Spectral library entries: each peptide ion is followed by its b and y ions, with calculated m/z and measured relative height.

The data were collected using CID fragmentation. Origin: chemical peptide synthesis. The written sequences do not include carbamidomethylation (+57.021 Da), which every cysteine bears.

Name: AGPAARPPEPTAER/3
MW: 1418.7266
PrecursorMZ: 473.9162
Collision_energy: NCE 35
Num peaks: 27
175.119 1 y1
226.119 5 b3
262.651 1 b6++
287.153 12 y5++
297.156 12 b4
304.162 1 y2
311.177 1 b7++
351.674 1 y6++
368.193 9 b5
375.199 1 y3
424.225 10 b9++
448.727 10 y8++
523.275 1 b11++
524.294 4 b6
526.778 34 y9++
558.793 1 b12++
562.296 100 y10++
573.299 8 y5
597.815 42 y11++
621.347 1 b7
623.315 1 b13++
646.341 35 y12++
702.342 1 y6
718.399 1 b8
799.394 1 y7
847.442 3 b9
896.447 1 y8

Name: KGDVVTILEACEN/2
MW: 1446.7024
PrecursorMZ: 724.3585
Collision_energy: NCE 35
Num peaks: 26
262.103 8 y2
301.151 1 b3
357.213 1 b7++
400.219 6 b4
422.134 24 y3
478.277 3 b9++
493.171 31 y4
499.287 40 b5
513.795 8 b10++
593.810 8 b11++
600.335 22 b6
622.214 48 y5
658.332 26 b12++
713.419 100 b7
735.298 63 y6
826.503 78 b8
848.382 17 y7
949.430 42 y8
955.546 66 b9
1026.583 48 b10
1048.498 8 y9
1147.566 1 y10
1186.614 28 b11
1262.593 1 y11
1315.656 14 b12
1319.615 1 y12

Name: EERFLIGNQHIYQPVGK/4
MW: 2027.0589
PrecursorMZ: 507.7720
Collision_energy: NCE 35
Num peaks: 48
200.631 1 y4++
204.134 1 y2
208.100 1 b3++
259.092 1 b2
264.661 1 y5++
303.203 1 y3
314.512 1 y8+++
338.177 3 b5++
346.192 1 y6++
357.198 1 y9+++
394.719 4 b6++
395.212 4 y10+++
400.255 7 y4
402.734 1 y7++
408.876 2 b10+++
414.219 31 y11+++
423.229 1 b7++
446.570 1 b11+++
451.914 44 y12+++
471.264 1 y8++
480.251 1 b8++
489.609 10 y13+++
528.314 2 y5
535.293 3 y9++
538.631 1 y14+++
544.280 25 b9++
562.262 1 b4
575.962 1 b14+++
590.665 2 y15+++
592.315 10 y10++
612.810 4 b10++
620.825 100 y11++
627.992 1 b16+++
633.679 1 y16+++
669.352 2 b11++
675.346 4 b5
677.367 80 y12++
691.377 1 y6
733.909 1 y13++
750.883 1 b12++
788.430 1 b6
804.461 1 y7
807.444 1 y14++
814.913 1 b13++
845.452 1 b7
885.494 1 y15++
941.484 1 b16++
941.520 1 y8

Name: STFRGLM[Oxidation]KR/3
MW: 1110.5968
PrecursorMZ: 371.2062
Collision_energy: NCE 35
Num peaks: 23
152.111 1 y2++
175.119 4 y1
189.087 13 b2
225.628 1 y3++
246.632 1 b4++
275.143 1 b5++
282.170 1 y4++
303.214 3 y2
310.681 1 y5++
331.685 1 b6++
336.155 1 b3
388.732 5 y6++
405.202 1 b7++
450.249 5 y3
462.266 100 y7++
469.250 1 b8++
492.257 1 b4
512.790 25 y8++
549.278 1 b5
563.333 1 y4
620.355 1 y5
662.362 1 b6
809.397 1 b7

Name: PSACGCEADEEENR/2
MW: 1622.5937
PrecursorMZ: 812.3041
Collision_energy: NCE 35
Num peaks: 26
256.129 1 b3
289.162 13 y2
416.160 6 b4
418.204 20 y3
473.181 1 b5
496.202 4 y8++
547.247 33 y4
633.212 10 b6
676.290 88 y5
720.262 14 y12++
762.255 41 b7
763.778 50 y13++
791.317 100 y6
833.292 25 b8
862.354 70 y7
948.319 58 b9
991.396 37 y8
1077.361 10 b10
1151.427 15 y9
1206.404 7 b11
1208.448 31 y10
1335.446 9 b12
1368.479 24 y11
1439.516 8 y12
1449.489 4 b13
1526.548 7 y13

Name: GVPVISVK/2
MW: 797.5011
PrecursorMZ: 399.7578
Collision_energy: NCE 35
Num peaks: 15
147.113 1 y1
157.097 4 b2
246.181 1 y2
254.150 1 b3
273.186 1 y5++
321.713 100 y6++
333.213 1 y3
353.218 1 b4
371.247 1 y7++
446.297 1 y4
466.302 1 b5
545.366 1 y5
553.334 1 b6
642.419 16 y6
652.403 1 b7

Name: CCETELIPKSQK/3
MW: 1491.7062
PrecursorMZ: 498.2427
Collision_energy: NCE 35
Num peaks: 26
147.113 1 y1
245.653 1 y4++
275.171 1 y2
294.179 24 y5++
321.069 4 b2
350.721 5 y6++
362.203 4 y3
407.263 12 y7++
450.111 5 b3
471.785 6 y8++
490.298 3 y4
522.308 11 y9++
551.159 2 b4
566.262 1 b9++
587.351 100 y5
609.778 2 b10++
666.845 7 y11++
673.808 3 b11++
680.201 11 b5
700.435 4 y6
793.286 25 b6
813.519 2 y7
906.370 4 b7
942.562 1 y8
1003.422 1 b8
1043.609 1 y9

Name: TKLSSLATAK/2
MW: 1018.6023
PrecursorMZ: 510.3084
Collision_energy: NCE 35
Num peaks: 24
147.113 1 y1
218.150 1 y2
230.150 23 b2
252.163 1 y5++
319.198 2 y3
339.195 1 y7++
343.234 14 b3
351.213 1 b7++
390.235 2 y4
395.737 1 y8++
401.737 1 b8++
430.266 3 b4
437.256 1 b9++
459.785 10 y9++
503.319 2 y5
517.298 1 b5
590.351 7 y6
630.382 2 b6
677.383 48 y7
701.419 2 b7
790.467 100 y8
802.467 2 b8
873.504 3 b9
918.562 1 y9

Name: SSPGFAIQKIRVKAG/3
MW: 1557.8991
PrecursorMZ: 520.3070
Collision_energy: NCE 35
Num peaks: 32
147.076 1 y2
175.071 5 b2
265.674 1 y5++
272.124 1 b3
275.171 1 y3
322.216 1 y6++
329.146 1 b4
374.240 1 y4
386.264 1 y7++
450.293 1 y8++
476.214 1 b5
506.835 5 y9++
515.290 1 b10++
530.341 1 y5
542.353 11 y10++
547.251 1 b6
593.341 1 b11++
615.888 11 y11++
642.875 1 b12++
643.425 1 y6
644.398 26 y12++
660.335 1 b7
692.925 100 y13++
706.922 3 b13++
736.441 1 y14++
742.441 1 b14++
771.520 1 y7
788.394 1 b8
899.578 1 y8
916.489 1 b9
1012.663 1 y9
1029.573 1 b10

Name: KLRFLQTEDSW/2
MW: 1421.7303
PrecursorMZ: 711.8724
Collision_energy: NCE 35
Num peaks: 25
205.097 4 y1
242.186 1 b2
292.129 15 y2
393.753 3 b6++
398.287 9 b3
407.156 4 y3
444.277 3 b7++
508.798 13 b8++
536.199 7 y4
545.356 12 b4
566.311 100 b9++
591.283 7 y9++
609.828 75 b10++
637.246 11 y5
658.440 22 b5
765.305 4 y6
786.498 38 b6
878.389 1 y7
887.546 8 b7
1016.589 19 b8
1025.457 2 y8
1131.616 24 b9
1181.559 4 y9
1218.648 10 b10
1294.643 7 y10

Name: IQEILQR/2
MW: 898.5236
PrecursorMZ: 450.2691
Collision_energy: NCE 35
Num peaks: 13
175.119 1 y1
242.150 34 b2
265.176 1 y4++
303.178 1 y2
329.698 1 y5++
371.193 2 b3
393.727 10 y6++
416.262 1 y3
484.277 1 b4
597.361 1 b5
658.388 100 y5
725.419 1 b6
786.447 4 y6

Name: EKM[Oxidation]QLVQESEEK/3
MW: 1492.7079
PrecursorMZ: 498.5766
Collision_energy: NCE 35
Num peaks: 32
147.113 1 y1
203.094 1 b3++
203.103 1 y3++
246.619 1 y4++
258.145 4 b2
267.123 1 b4++
276.155 4 y2
311.140 1 y5++
323.665 2 b5++
373.199 13 b6++
375.169 26 y6++
405.180 3 b3
405.198 3 y3
424.703 10 y7++
437.229 5 b7++
481.245 6 y8++
492.230 22 y4
501.750 1 b8++
533.239 1 b4
545.266 2 b9++
545.275 2 y9++
609.787 4 b10++
618.792 2 y10++
621.273 31 y5
646.323 3 b5
674.308 1 b11++
745.391 3 b6
749.331 100 y6
848.400 6 y7
873.450 1 b7
961.484 1 y8
1002.492 1 b8

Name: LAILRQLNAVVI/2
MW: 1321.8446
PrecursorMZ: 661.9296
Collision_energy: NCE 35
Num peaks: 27
231.170 7 y2
298.213 1 b3
330.239 1 y3
401.276 1 y4
411.297 1 b4
456.785 1 y8++
461.795 1 b8++
497.314 16 b9++
513.327 1 y9++
515.319 1 y5
546.848 68 b10++
567.398 2 b5
569.869 1 y10++
596.382 100 b11++
605.388 1 y11++
628.403 1 y6
695.456 1 b6
756.461 1 y7
808.540 6 b7
912.562 1 y8
922.583 5 b8
993.620 9 b9
1025.647 1 y9
1092.689 35 b10
1138.731 1 y10
1191.757 1 b11
1209.768 1 y11

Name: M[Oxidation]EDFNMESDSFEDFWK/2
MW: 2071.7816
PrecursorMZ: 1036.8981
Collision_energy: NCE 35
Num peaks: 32
333.192 10 y2
392.112 14 b3
480.261 11 y3
537.232 2 y8++
539.181 10 b4
595.287 17 y4
645.270 1 y10++
653.224 15 b5
724.330 23 y5
784.264 28 b6
841.346 3 y13++
871.398 22 y6
898.859 4 y14++
913.307 22 b7
958.430 35 y7
963.380 2 y15++
1000.339 16 b8
1073.457 24 y8
1115.366 13 b9
1160.490 100 y9
1202.398 5 b10
1289.532 83 y10
1349.466 7 b11
1420.573 50 y11
1478.509 10 b12
1534.615 40 y12
1593.536 13 b13
1681.684 12 y13
1740.604 10 b14
1796.711 18 y14
1925.753 1 y15
1926.683 8 b15